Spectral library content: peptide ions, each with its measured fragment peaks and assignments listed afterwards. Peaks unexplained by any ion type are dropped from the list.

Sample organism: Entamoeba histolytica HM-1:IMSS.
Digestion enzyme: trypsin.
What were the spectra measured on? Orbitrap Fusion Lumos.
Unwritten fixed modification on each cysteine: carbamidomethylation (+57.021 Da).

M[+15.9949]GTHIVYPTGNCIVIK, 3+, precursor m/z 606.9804
<pre>
260.197 / 365 y2+
278.632 / 133 b5++
328.166 / 127 b6++
332.103 / 140 int(GNC)
359.266 / 163 y3+
373.189 / 102 int(CIV)
415.177 / 84 a4+
443.171 / 412 b4+
472.351 / 91 y4+
492.256 / 157 b5-CH4SO+
501.277 / 255 y9++
528.260 / 338 a5+
556.256 / 578 b5+
591.324 / 234 b6-CH4SO+
627.334 / 126 a6+
643.287 / 117 int(PTGNCI)
655.324 / 1000 b6+
746.423 / 121 y6+
754.391 / 164 b7-CH4SO+
790.390 / 174 a7+
803.444 / 519 y7+
818.386 / 882 b7+
904.490 / 480 y8+
983.532 / 220 y9-H2O+
1001.546 / 375 y9+
</pre>
Chance of being right: 99%

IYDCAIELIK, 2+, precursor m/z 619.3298
<pre>
129.102 / 159 y1-H2O+
130.086 / 92 y1-NH3+
133.043 / 29 immonium C(cam)
136.076 / 1000 immonium Y
147.113 / 189 y1+
249.160 / 678 a2+
260.197 / 76 y2+
277.155 / 121 b2+
314.171 / 39 int(AIE)
345.158 / 52 int(CAI)
347.102 / 153 int(DCA)
356.218 / 67 int(IEL)
373.281 / 110 y3+
392.183 / 37 b3+
423.742 / 25 y7++
427.256 / 45 int(AIEL)
439.128 / 31 int(YDC)
460.186 / 99 int(DCAI)
474.201 / 48 int(CAIE)
502.324 / 138 y4+
510.166 / 42 int(YDCA)
615.407 / 110 y5+
623.247 / 33 b5+
686.444 / 133 y6+
846.475 / 213 y7+
865.374 / 66 b7+
961.501 / 597 y8+
1124.565 / 297 y9+
</pre>
Chance of being right: 99%

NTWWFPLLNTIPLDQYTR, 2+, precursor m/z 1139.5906
<pre>
159.092 / 514 immonium W
175.119 / 23 y1+
183.149 / 27 int(PL-CO)
188.103 / 24 a2+
198.087 / 31 b2-H2O+
211.144 / 40 int(PL)
216.098 / 74 b2+
260.141 / 10 int(TW-CO)
276.167 / 16 y2+
288.134 / 36 int(TW)
306.161 / 19 int(WF-CO)
324.228 / 22 int(PLL)
334.155 / 16 int(WF)
345.173 / 45 int(WW-CO)
358.212 / 15 int(FPL)
373.166 / 77 int(WW)
374.181 / 33 a3+
384.167 / 116 b3-H2O+
402.177 / 259 b3+
438.272 / 27 int(PLLN)
439.228 / 23 y3+
474.215 / 15 int(TWW)
520.236 / 17 int(WWF)
539.319 / 22 int(PLLNT)
560.264 / 27 a4+
567.288 / 222 y4+
570.247 / 23 b4-H2O+
571.228 / 23 b4-NH3+
588.256 / 116 b4+
652.403 / 20 int(PLLNTI)
682.314 / 20 y5+
707.330 / 20 a5+
717.312 / 35 b5-H2O+
735.324 / 30 b5+
763.911 / 11 y13-NH3++
772.421 / 23 y13++
845.960 / 22 y14++
875.425 / 39 y7-NH3+
892.451 / 485 y7+
1005.536 / 76 y8+
1106.583 / 80 y9+
1203.608 / 22 y10-NH3+
1220.626 / 221 y10+
1333.708 / 105 y11+
1446.799 / 50 y12+
1525.839 / 25 y13-H2O+
1526.822 / 68 y13-NH3+
1543.847 / 1000 y13+
1672.906 / 11 y14-H2O+
1673.888 / 21 y14-NH3+
1690.915 / 284 y14+
1876.993 / 84 y15+
</pre>
Chance of being right: 99%

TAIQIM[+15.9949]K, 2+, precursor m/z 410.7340
<pre>
86.096 / 641 immonium L/I
101.071 / 62 immonium Q
101.107 / 18 immonium K
129.102 / 1000 y1-H2O+
130.086 / 142 y1-NH3+
145.097 / 213 a2+
147.113 / 213 y1+
173.092 / 128 b2+
230.150 / 24 y2-CH4SO+
294.148 / 60 y2+
343.234 / 22 y3-CH4SO+
407.233 / 53 y3+
517.280 / 34 y4-H2O+
518.265 / 45 y4-NH3+
535.290 / 49 y4+
584.378 / 73 y5-CH4SO+
648.376 / 81 y5+
655.411 / 19 y6-CH4SO+
719.414 / 21 y6+
</pre>
Chance of being right: 99%

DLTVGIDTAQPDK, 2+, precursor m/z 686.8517
<pre>
143.118 / 41 int(GI-CO)
147.113 / 157 y1+
157.097 / 20 int(VG)
171.113 / 37 int(GI)
173.093 / 20 int(TA)
185.092 / 27 int(PD-CO)
197.129 / 23 int(LT-H2O)
200.103 / 25 int(AQ)
201.123 / 915 a2+
211.108 / 18 b2-H2O+
213.087 / 59 int(PD)
215.139 / 30 int(LT)
217.082 / 40 int(DT)
226.119 / 18 int(QP)
229.118 / 490 b2+
240.135 / 18 int(TVG-H2O)
244.130 / 18 y2-H2O+
258.145 / 83 int(TVG)
262.140 / 80 y2+
286.139 / 71 int(GID)
301.151 / 22 int(TAQ)
302.171 / 36 a3+
312.156 / 705 b3-H2O+
330.166 / 354 b3+
341.182 / 59 y3-H2O+
359.193 / 703 y3+
385.209 / 31 int(VGID)
387.188 / 51 int(GIDT)
411.224 / 120 b4-H2O+
416.179 / 41 int(DTAQ)
468.245 / 82 b5-H2O+
469.243 / 78 y4-H2O+
470.225 / 103 y4-NH3+
486.256 / 72 b5+
487.251 / 75 y4+
558.287 / 86 y5+
581.328 / 26 b6-H2O+
659.335 / 164 y6+
757.343 / 22 y7-NH3+
774.361 / 358 y7+
887.446 / 139 y8+
926.458 / 37 y9-H2O+
927.447 / 37 y9-NH3+
944.467 / 1000 y9+
1043.536 / 272 y10+
1144.584 / 145 y11+
</pre>
Chance of being right: 99%

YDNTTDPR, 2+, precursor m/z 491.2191
<pre>
136.076 / 527 immonium Y
175.118 / 166 y1+
251.103 / 100 a2+
272.172 / 1000 y2+
279.098 / 73 b2+
703.339 / 85 y6+
818.358 / 60 y7+
</pre>
Chance of being right: 95%